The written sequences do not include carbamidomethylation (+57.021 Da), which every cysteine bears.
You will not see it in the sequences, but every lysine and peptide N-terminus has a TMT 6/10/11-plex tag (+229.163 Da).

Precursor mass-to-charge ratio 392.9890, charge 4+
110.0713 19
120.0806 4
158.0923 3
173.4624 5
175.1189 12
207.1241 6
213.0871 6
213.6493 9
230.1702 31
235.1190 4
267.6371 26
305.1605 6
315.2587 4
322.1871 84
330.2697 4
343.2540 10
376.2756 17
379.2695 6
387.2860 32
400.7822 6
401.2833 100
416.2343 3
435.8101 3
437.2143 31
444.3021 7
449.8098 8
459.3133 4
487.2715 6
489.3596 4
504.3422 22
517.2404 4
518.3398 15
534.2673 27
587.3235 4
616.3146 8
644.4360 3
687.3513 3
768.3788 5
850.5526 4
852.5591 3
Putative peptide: ITKPHPDFR
Certainty: 0.99
PTMs: only the fixed ones; Calculated mass: 1567.9240 Da; Explained intensity: 74%; Bond coverage: 8 of 8; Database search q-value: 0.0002; Stretches of unproven order: none
Assignments:
110.0713 19 imm. H
120.0806 4 imm. F
158.0923 3 y(1)-NH3
173.4624 5 none
175.1189 12 y(1)
207.1241 6 PH-CO internal
213.0871 6 PD internal
213.6493 9 none
230.1702 31 cleaved tag
235.1190 4 PH internal
267.6371 26 y(4)++
305.1605 6 y(2)-NH3
315.2587 4 a(1)
322.1871 84 y(2)
330.2697 4 none
343.2540 10 b(1)
376.2756 17 none
379.2695 6 none
387.2860 32 none
400.7822 6 none
401.2833 100 b(3)++
416.2343 3 none
435.8101 3 none
437.2143 31 y(3)
444.3021 7 b(2)
449.8098 8 b(4)++
459.3133 4 TK internal
487.2715 6 none
489.3596 4 none
504.3422 22 none
517.2404 4 y(4)-NH3
518.3398 15 b(5)++
534.2673 27 y(4)
587.3235 4 none
616.3146 8 none
644.4360 3 none
687.3513 3 none
768.3788 5 y(6)
850.5526 4 none
852.5591 3 none

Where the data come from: Source organism: Homo sapiens. Recorded for this sample: material: sperm from semen; clinical group: normal. Protease for the digest: trypsin. The instrument in this experiment was Orbitrap Fusion; ions were fragmented by HCD.